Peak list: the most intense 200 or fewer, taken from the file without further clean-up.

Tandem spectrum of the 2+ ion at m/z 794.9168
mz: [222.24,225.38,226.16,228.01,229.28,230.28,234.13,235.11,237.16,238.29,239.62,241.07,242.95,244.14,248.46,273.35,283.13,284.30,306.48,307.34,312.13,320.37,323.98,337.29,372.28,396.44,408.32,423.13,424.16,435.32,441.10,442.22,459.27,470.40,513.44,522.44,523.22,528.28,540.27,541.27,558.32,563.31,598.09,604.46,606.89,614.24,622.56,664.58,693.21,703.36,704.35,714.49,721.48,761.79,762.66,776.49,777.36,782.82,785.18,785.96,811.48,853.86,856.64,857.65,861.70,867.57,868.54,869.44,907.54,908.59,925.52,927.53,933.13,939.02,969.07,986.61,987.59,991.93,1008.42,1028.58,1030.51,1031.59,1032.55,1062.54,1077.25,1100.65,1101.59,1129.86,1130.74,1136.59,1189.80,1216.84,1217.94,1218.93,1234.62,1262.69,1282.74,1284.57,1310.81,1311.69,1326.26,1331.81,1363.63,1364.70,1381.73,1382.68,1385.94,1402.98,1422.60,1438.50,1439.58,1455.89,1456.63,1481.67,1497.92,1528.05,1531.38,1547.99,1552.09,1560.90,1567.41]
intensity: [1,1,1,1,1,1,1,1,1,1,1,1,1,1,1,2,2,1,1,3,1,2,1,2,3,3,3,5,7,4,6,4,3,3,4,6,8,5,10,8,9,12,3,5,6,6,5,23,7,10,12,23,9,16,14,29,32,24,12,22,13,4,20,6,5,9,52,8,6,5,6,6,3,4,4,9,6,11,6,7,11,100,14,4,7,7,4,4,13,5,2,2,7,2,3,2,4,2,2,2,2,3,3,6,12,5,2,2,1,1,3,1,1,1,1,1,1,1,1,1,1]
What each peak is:
ion	m/z
y10+	1031.59
y9+	868.54
y7+	664.58
p-H2O++	785.96
y10+ M+1	1032.55
y8+	811.48
y11+	1130.74
y6+	563.31
b7-NH3+	704.35
b14+	1381.73
b6-H2O+	540.27
b7-H2O+	703.36
b6+	558.32
b7+	721.48
y9+ M+1	869.44
b14-NH3+	1364.70
b9+	925.52
b9-H2O+	907.54
b14+ M+1	1382.68
b12-H2O+	1136.59
b13+	1282.74
y4+	435.32
y3+	307.34
b14-H2O+	1363.63
b4+	372.28
b5+	459.27
y13+	1331.81
Best hit: VSANSVYGFTGAQVGK(+4)
Estimated confidence: very strong, 99%
Mods: a SILAC label on K16
Chemical formula: C70H105[2H]4N19O23
Calculated monoisotopic mass: 1587.8195 Da
Precursor mass error: -0.3 ppm
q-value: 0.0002
From protein: DNA polymerase delta catalytic subunit (POLD1, P28340)
Residues: 695-710
Taxon: Homo sapiens
Neutral mass: 1587.819 Da

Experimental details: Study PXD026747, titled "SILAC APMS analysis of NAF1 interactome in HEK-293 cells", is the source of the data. Organism: Homo sapiens. Affinity purification of GFP-tagged H/ACA RNP proteins (NAF1, NHP2, GAR1) from inducible HEK293 cells with SILAC labelling against control cells without the tagged protein. The aim is to map the interactome and the assembly intermediates of box H/ACA RNPs. The sample: strain: Flp-In T-REx 293; material: cells; time: 3 h induction. Digestion enzyme: trypsin. The instrument in this experiment was LTQ Orbitrap Elite. Expect fragment mass errors of up to 0.5 m/z.